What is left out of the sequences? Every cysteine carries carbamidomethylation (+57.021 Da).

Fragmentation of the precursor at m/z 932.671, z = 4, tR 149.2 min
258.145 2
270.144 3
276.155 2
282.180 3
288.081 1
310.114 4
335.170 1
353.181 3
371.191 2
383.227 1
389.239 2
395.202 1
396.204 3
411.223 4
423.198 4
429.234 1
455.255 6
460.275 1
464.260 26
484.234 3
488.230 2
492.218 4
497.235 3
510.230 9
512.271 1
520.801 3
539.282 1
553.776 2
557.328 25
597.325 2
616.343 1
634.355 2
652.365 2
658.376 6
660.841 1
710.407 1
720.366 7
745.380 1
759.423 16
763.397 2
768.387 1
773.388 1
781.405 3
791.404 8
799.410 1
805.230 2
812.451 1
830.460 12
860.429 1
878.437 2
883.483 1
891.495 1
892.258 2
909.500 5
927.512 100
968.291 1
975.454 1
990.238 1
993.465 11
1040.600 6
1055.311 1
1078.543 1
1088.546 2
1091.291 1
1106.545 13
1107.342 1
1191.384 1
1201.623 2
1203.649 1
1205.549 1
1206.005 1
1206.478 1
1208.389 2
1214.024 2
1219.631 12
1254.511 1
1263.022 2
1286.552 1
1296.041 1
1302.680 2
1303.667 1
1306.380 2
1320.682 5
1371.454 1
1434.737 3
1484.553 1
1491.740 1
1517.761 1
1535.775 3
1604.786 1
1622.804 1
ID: GHDLSPLASDILTNTSGS[Phospho]M[Oxidation]DEGDDYLPATTPALEK
How sure: 75%
Other candidates: GHDLSPLASDILTNTS[Phospho]GSM[Oxidation]DEGDDYLPATTPALEK (prob. 20%)
Marked peaks, taking the likeliest candidate:
mz,ion
276.155,y_2
389.239,y_3
460.275,y_4
557.328,y_5
658.376,y_6
759.423,y_7
830.460,y_8
927.512,y_9
464.260,y_9++
1040.600,y_10
520.801,y_10++
1203.649,y_11
310.114,b_3
423.198,b_4
510.230,b_5
720.366,b_7
791.404,b_8
396.204,b_8++
878.437,b_9
993.465,b_10
497.235,b_10++
1106.545,b_11
553.776,b_11++
1219.631,b_12
1320.682,b_13
660.841,b_13++
1535.775,b_15
768.387,b_15++
1622.804,b_16
258.145,y_2-H2O
812.451,y_8-H2O
909.500,y_9-H2O
455.255,y_9-H2O++
492.218,b_5-H2O
773.388,b_8-H2O
860.429,b_9-H2O
975.454,b_10-H2O
488.230,b_10-H2O++
1201.623,b_12-H2O
1517.761,b_15-H2O
1604.786,b_16-H2O
1214.024,b_24-H3PO4++
395.202,a_4
1078.543,a_11
270.144,internal PAT
282.180,internal PLA
288.081,internal GDD
371.191,internal PATT
383.227,internal LPAT
411.223,internal PALE
429.234,internal SDIL
539.282,internal PATTPA
597.325,internal PLASDI

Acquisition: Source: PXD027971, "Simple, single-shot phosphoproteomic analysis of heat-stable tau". Organisms in this study: Macaca mulatta and Rattus norvegicus. The study develops an antibody-free, single-shot LC-MS/MS method to profile phosphorylation across the whole heat-stable tau protein, first in young versus aged rat frontal cortex and then in rhesus macaque prefrontal cortex. Macaques of different ages, young (<18 years) and aged (>18 years), including an aged animal with known low tau phosphorylation, were analysed. Each sample was run as total lysate and after TiO2 phosphopeptide enrichment, using either DTT or TCEP reduction. Sample details: material: dorsolateral prefrontal cortex; time: 25.3 years of age; age group: aged; extract: heat-stable fraction, TiO2 phosphopeptide enrichment. Protease for the digest: trypsin. The instrument used was Q Exactive.